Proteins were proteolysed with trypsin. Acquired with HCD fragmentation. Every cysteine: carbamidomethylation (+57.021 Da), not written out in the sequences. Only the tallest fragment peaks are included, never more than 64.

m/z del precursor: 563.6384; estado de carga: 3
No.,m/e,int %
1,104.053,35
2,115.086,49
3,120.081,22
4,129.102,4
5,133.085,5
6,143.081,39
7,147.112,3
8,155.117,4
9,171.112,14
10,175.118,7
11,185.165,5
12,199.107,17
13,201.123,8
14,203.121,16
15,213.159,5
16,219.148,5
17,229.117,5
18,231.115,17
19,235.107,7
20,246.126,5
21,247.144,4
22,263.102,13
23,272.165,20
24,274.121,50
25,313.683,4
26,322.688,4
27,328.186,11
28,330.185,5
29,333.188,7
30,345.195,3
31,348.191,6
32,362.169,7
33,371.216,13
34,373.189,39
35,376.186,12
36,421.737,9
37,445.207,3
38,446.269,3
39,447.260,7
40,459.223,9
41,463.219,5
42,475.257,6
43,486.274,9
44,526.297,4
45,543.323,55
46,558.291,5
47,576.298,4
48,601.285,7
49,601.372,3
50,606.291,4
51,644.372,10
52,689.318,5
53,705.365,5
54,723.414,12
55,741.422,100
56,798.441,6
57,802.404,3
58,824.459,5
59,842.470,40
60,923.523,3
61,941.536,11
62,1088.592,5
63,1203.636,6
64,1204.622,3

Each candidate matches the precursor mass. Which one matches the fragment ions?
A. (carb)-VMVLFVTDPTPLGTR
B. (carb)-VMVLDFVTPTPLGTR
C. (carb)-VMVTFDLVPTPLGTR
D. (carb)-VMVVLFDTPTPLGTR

Candidate B. Matching the b and y ions to the spectrum gives 14 for A, 17 for B, 12 for C and 14 for D.

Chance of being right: 99%
Assigned peaks: 104.053 is imm(M), 115.086 is a1, 120.081 is imm(F), 143.081 is b1, 171.112 is internal-LG, 175.118 is y1, 185.165 is internal-VL-CO, 199.107 is internal-TP, 201.123 is internal-VT, 203.121 is internal-MV-CO, 213.159 is internal-VL, 219.148 is internal-FV-CO, 229.117 is internal-LD, 231.115 is internal-MV, 235.107 is internal-DF-CO, 246.126 is a2, 247.144 is internal-FV, 263.102 is internal-DF, 272.165 is y5^2, 274.121 is b2, 313.683 is y6-H2O^2, 322.688 is y6^2, 328.186 is internal-VLD, 333.188 is y3, 345.195 is a3, 348.191 is internal-FVT, 362.169 is internal-DFV, 371.216 is y7^2, 373.189 is b3, 376.186 is internal-LDF, 421.737 is y8^2, 446.269 is y4, 459.223 is internal-MVLD, 463.219 is internal-DFVT, 475.257 is internal-VLDF, 486.274 is b4, 526.297 is y5-NH3, 543.323 is y5, 644.372 is y6, 723.414 is y7-H2O, 741.422 is y7, 824.459 is y8-H2O, 842.470 is y8, 923.523 is y9-H2O, 941.536 is y9, 1203.636 is y11